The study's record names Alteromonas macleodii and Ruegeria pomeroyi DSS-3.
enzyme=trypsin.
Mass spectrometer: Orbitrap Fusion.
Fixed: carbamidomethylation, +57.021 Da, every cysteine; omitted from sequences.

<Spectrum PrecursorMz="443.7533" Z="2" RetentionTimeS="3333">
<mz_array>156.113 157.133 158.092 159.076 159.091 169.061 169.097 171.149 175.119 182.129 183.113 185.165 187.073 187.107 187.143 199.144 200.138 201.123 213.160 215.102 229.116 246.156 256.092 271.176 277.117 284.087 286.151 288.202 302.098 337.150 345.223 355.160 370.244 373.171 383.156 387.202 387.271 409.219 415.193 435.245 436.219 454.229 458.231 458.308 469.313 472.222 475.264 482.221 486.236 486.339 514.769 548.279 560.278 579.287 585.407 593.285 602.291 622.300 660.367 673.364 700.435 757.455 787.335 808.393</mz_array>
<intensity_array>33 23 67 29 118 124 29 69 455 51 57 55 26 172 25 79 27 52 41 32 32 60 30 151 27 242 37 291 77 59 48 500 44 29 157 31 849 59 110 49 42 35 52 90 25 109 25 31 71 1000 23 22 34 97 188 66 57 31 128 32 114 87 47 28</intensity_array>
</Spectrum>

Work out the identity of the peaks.
175.119 is y1 | 288.202 is y2 | 387.271 is y3 | 486.339 is y4 | 585.407 is y5 | 700.435 is y6 | 757.455 is y7 | 187.073 is b2 | 302.098 is b3 | 158.092 is y1-NH3 | 271.176 is y2-NH3 | 370.244 is y3-NH3 | 469.313 is y4-NH3 | 169.061 is b2-H2O | 284.087 is b3-H2O | 383.156 is b4-H2O | 482.221 is b5-H2O | 159.076 is a2 | 171.149 is int VV-CO | 185.165 is int VI-CO | 187.107 is int DV-CO | 199.144 is int VV | 213.160 is int VI | 215.102 is int DV

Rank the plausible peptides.
EGDVVVIR [0.99]